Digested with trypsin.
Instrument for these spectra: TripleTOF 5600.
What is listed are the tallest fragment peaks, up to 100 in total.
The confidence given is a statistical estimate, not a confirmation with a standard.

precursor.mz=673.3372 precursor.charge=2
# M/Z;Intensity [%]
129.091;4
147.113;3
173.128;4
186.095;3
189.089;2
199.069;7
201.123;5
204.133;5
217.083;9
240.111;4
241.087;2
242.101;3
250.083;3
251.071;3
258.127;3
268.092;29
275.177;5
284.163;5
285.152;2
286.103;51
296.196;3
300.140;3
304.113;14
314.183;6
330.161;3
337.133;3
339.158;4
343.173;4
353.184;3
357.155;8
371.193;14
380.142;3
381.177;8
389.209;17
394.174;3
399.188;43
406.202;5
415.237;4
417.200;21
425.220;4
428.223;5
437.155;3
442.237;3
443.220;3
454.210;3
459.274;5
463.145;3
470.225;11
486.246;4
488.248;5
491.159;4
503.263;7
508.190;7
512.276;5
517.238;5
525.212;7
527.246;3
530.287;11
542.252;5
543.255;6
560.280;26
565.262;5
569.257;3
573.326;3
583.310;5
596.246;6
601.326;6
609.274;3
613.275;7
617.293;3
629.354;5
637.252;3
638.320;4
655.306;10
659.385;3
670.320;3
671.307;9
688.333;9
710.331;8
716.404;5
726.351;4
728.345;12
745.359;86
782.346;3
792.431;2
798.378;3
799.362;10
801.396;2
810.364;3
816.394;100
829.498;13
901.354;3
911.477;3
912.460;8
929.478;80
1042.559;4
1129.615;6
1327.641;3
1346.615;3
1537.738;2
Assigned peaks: 147.113 y1+, 204.133 y2+, 275.177 y3+, 389.209 y4+, 503.263 y5+, 560.280 y6+, 688.333 y7+, 745.359 y8+, 816.394 y9+, 929.478 y10+, 1042.559 y11+, 1129.615 y12+, 217.083 b2+, 304.113 b3+, 417.200 b4+, 530.287 b5+, 601.326 b6+, 543.255 y6-NH3+, 671.307 y7-NH3+, 728.345 y8-NH3+, 799.362 y9-NH3+, 912.460 y10-NH3+, 199.069 b2-H2O+, 286.103 b3-H2O+, 399.188 b4-H2O+, 512.276 b5-H2O+, 583.310 b6-H2O+, 189.089 a2+, 573.326 a6+, 173.128 int(SI-CO), 201.123 int(SI), 357.155 int(GQGN)
Peptide call: DTSIIAGQGNNAGK
Certainty: very high, 99%
Modifications: none
Molecular formula: C54H92N18O22
Calculated mass: 1344.6634 Da
Matched intensity: 65%
Order not shown by the fragments: D1-T2